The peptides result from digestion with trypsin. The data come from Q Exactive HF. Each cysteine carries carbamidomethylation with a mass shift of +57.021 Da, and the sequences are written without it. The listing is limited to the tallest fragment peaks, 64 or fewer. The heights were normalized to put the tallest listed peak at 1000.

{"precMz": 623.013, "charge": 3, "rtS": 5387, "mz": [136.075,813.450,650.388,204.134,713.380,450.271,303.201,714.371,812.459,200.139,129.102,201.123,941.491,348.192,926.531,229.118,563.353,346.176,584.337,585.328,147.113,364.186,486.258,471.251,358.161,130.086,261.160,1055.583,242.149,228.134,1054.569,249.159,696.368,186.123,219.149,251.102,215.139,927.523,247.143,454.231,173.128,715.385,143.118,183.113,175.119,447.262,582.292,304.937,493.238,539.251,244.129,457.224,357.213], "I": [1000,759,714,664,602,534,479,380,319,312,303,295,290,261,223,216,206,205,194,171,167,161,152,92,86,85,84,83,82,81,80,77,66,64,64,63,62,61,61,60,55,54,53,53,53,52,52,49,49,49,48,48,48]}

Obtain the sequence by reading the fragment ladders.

For precursor m/z 623.013 and charge 3+: neutral mass 1866.017 Da.

y series, read from the C-terminus, beginning at water plus a proton (19.018):
y1 147.113: +128.095 = K
y2 204.134: +57.021 = G
y3 303.201: +99.067 = V
y4 450.271: +147.070 = F
y5 563.353: +113.082 = L/I
y6 650.388: +87.035 = S
y7 813.450: +163.062 = Y
y8 926.531: +113.081 = L/I
y9 1055.583: +129.052 = E
From the last y ion to the intact peptide (MH+): 811.44 = a stretch that the mass alone does not identify

For the b series, read from the N-terminus and start from a proton (1.007):
b2 228.134: +227.127 = maybe A + R, or L/I + N, or Q + V; order not shown
b4 471.251: +243.117 = maybe D + K, or G + W, or R + S; order not shown
b5 584.337: +113.086 = L/I
b6 713.380: +129.043 = E
b7 812.459: +99.079 = V
b8 941.491: +129.032 = E
b9 1054.569: +113.078 = L/I

Combined: <227.127><243.117>LEVELYSLFVGK. These steps give only the mass of each gap. Any L could be I.

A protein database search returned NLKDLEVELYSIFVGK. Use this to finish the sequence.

NL weighs 227.127, for the gap of 227.127.
KD weighs 243.122, for the gap of 243.117.
The whole peptide comes to 1866.014 Da, against 1866.017 measured.

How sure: high
Ion assignments: 136.075 = immonium Y, 813.450 = y7, 650.388 = y6, 204.134 = y2, 713.380 = b6, 450.271 = y4, 303.201 = y3, 812.459 = b7, 200.139 = a2, 129.102 = y1-H2O, 201.123 = SI internal, 941.491 = b8, 348.192 = b6-H2O^2+, 926.531 = y8, 229.118 = DL internal, 563.353 = y5, 346.176 = LYS-H2O internal, 584.337 = b5, 147.113 = y1, 364.186 = LYS internal, 486.258 = KDLE internal, 471.251 = b4, 358.161 = DLE internal, 130.086 = y1-NH3, 261.160 = IF internal, 1055.583 = y9, 228.134 = b2, 1054.569 = b9, 186.123 = y2-H2O, 219.149 = FV-CO internal, 251.102 = YS internal, 247.143 = FV internal, 454.231 = b4-NH3, 173.128 = SI-CO internal, 183.113 = SI-H2O internal, 447.262 = SIFV internal, 244.129 = KD internal, 357.213 = LKD internal